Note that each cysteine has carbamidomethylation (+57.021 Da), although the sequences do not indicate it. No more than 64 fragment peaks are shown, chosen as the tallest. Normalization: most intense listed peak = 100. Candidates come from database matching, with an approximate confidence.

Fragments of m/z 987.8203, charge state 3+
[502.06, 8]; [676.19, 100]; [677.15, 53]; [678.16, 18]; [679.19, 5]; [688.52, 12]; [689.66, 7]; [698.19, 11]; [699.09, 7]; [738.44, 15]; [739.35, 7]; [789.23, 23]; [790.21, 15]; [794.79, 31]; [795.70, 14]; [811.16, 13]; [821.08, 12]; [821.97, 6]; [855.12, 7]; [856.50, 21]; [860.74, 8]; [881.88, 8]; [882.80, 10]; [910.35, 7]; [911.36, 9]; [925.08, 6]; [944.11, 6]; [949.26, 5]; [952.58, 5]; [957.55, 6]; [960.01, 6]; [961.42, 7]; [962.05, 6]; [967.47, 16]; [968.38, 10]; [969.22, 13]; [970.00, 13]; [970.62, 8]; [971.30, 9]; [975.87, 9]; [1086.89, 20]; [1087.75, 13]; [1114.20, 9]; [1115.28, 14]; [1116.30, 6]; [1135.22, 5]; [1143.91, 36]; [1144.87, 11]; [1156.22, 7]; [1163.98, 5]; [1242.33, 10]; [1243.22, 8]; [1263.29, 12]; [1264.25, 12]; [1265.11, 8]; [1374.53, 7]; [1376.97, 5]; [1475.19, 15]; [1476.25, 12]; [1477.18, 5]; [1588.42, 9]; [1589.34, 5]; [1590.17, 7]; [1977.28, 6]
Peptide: TICEDSDPMDVLVLMQEPVLPGSFLR
Confidence in the match: 90%
Elemental formula: C129H209N31O42S3 | Error: +1.9 ppm
Peak annotations: y6 (676.19); y6 M+1 (677.15); b13²⁺ (738.44); y7 (789.23); y7 M+1 (790.21); b14²⁺ (794.79); b7 (821.08); b7 M+1 (821.97); b15²⁺ (860.74); y9-H2O (967.47); b19²⁺ (1086.89); b20²⁺ (1143.91); b11 (1263.29); b23²⁺ (1264.25); y24²⁺ (1374.53); b14 (1588.42); b14 M+1 (1589.34)

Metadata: Proteins were cut into peptides with trypsin. Frag. method: CID. Expect fragment mass errors of up to 0.5 m/z.